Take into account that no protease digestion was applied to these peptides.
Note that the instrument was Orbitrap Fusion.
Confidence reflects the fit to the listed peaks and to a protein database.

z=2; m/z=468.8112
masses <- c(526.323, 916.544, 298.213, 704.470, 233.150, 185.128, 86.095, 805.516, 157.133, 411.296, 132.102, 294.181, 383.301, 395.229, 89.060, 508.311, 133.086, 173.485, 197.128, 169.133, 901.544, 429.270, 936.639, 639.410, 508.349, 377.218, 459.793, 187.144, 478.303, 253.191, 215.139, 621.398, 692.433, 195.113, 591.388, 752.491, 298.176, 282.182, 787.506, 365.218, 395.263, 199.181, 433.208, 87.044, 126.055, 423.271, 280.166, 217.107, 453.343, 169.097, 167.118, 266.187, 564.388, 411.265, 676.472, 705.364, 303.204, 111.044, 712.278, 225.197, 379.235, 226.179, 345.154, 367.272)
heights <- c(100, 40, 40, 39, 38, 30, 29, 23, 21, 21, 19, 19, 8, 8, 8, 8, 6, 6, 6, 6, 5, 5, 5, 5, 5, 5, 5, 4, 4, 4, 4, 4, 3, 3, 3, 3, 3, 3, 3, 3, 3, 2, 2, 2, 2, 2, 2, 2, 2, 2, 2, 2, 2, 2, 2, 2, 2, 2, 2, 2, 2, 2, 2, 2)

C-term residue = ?
That is leucine or isoleucine (L/I).

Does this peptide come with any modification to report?
The answer is no.

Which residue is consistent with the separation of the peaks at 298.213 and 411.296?
The gap equals 113.083 and corresponds to leucine or isoleucine (L/I), which has a residue mass of 113.084.

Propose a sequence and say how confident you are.
ALLLPPVTL (prob. 99%)

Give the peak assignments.
y5 at 526.323, b3 at 298.213, b7 at 704.470, y2 at 233.150, b2 at 185.128, Imm-L/I at 86.095, b8 at 805.516, a2 at 157.133, b4 at 411.296, y1 at 132.102, int PPV at 294.181, a4 at 383.301, int PPVT at 395.229, y5-H2O at 508.311, int PV at 197.128, int PV-CO at 169.133, y4 at 429.270, y6 at 639.410, b5 at 508.349, y2-H2O at 215.139, y6-H2O at 621.398, int PP at 195.113, y7 at 752.491, int PVT at 298.176, b8-H2O at 787.506, int PVT-H2O at 280.166, b2-H2O at 167.118, a7 at 676.472

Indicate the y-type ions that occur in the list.
y1, y2, y4, y5, y6 and y7.